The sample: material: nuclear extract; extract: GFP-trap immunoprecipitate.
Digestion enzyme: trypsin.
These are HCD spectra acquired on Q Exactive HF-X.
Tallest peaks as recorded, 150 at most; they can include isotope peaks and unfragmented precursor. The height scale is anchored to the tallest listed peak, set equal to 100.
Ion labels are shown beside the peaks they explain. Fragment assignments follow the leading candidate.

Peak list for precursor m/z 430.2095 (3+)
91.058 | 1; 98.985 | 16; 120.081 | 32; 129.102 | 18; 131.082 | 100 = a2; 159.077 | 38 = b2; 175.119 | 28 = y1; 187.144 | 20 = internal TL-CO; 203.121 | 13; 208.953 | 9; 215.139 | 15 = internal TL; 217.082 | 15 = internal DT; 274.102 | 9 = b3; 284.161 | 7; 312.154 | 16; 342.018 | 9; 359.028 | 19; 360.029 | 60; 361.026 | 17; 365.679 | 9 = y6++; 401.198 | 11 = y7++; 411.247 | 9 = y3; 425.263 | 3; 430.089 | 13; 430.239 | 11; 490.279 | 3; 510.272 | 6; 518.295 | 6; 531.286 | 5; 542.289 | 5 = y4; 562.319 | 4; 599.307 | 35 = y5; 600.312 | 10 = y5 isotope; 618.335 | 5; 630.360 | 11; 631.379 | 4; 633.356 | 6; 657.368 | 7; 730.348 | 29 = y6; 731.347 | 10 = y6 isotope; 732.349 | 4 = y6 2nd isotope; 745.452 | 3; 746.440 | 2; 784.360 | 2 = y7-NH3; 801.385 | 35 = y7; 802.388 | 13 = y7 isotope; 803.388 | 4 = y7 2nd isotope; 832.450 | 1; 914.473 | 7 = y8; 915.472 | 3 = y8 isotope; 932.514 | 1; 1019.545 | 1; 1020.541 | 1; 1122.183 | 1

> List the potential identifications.
SADTLAMGMHVR [high]

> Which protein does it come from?
Protein PRRC2B (Prrc2b, Q7TPM1), residues 781 to 792.

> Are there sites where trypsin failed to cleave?
Zero missed sites.